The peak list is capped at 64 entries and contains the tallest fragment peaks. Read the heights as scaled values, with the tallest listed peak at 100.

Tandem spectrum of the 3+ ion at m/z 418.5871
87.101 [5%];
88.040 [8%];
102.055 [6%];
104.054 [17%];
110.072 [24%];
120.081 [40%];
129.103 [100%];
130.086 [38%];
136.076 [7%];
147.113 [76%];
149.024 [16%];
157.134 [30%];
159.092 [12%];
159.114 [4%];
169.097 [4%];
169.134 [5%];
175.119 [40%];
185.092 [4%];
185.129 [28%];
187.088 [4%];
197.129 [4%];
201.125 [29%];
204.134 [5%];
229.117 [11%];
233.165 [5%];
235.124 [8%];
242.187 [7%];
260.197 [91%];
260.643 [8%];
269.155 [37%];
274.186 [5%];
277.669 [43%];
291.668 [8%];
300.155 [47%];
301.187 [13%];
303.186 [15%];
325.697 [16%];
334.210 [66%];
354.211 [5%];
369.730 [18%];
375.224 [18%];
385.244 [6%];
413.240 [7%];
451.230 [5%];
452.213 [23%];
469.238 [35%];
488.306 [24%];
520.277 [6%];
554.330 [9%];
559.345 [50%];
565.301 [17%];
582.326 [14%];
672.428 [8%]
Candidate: GKPVEAALN[Deamidated]ILK (0.65)
Neutral mass: 1252.739 Da
Annotated peaks:
147.113: y1+
260.197: y2+
488.306: y4+
672.428: y6+
582.326: b6+
291.668: b6++
554.330: b11++
129.103: y1-H2O+
130.086: y1-NH3+
242.187: y2-H2O+
169.097: b2-NH3+
565.301: b6-NH3+
300.155: int. VEA
413.240: int. ALN[Deamidated]I
102.055: immonium E

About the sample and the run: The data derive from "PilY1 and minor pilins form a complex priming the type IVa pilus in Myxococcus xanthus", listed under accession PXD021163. Sample origin: Myxococcus xanthus DK 1622. The enzyme used for digestion was trypsin. The mass spectrometer was Q Exactive.